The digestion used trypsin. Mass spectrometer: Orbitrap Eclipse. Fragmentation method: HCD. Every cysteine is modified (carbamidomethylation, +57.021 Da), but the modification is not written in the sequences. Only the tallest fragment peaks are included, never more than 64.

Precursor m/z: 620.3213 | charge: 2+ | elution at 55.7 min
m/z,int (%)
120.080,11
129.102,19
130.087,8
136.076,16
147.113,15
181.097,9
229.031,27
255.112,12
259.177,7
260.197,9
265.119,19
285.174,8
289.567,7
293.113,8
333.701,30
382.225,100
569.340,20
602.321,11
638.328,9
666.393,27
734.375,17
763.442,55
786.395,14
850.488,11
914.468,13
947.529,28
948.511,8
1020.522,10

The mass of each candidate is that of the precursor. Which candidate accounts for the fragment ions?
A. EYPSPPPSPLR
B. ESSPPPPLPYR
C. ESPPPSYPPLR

Choice A, EYPSPPPSPLR. For the b and y ions, the match counts are 8 for A, 0 for B and 0 for C.

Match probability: 99%
Explained peaks:
* 382.225 = y7 2+
* 763.442 = y7
* 333.701 = y6 2+
* 947.529 = y9
* 666.393 = y6
* 569.340 = y5
* 265.119 = a2
* 136.076 = imm(Y)
* 293.113 = b2
* 285.174 = y5 2+